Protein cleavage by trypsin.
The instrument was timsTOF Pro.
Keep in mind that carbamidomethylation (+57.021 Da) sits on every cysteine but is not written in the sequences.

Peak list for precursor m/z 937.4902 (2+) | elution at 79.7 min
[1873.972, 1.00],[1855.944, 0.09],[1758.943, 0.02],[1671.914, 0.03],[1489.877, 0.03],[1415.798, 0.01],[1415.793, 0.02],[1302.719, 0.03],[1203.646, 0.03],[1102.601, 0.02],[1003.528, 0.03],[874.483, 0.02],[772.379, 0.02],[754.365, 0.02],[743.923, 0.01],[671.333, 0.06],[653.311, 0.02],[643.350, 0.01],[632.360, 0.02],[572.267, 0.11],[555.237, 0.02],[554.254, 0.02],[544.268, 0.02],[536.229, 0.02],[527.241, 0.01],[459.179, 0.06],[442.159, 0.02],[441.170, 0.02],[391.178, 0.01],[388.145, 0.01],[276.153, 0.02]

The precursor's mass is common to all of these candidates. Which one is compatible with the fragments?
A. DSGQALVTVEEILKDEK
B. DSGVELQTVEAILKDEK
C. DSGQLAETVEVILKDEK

Selected: A, DSGQALVTVEEILKDEK. In terms of matched b and y ions, the counts are 17 for A, 5 for B and 9 for C.

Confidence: very high
Peak labels: 276.153 -> y2; 388.145 -> b4; 391.178 -> y3; 441.170 -> b5-18; 442.159 -> b5-17; 459.179 -> b5; 544.268 -> a6; 554.254 -> b6-18; 555.237 -> b6-17; 572.267 -> b6; 632.360 -> y5; 643.350 -> y11-17^2; 671.333 -> b7; 743.923 -> y13^2; 754.365 -> b8-18; 772.379 -> b8; 874.483 -> y7; 1003.528 -> y8; 1102.601 -> y9; 1203.646 -> y10; 1302.719 -> y11; 1415.798 -> y12; 1671.914 -> y15; 1758.943 -> y16; 1873.972 -> prec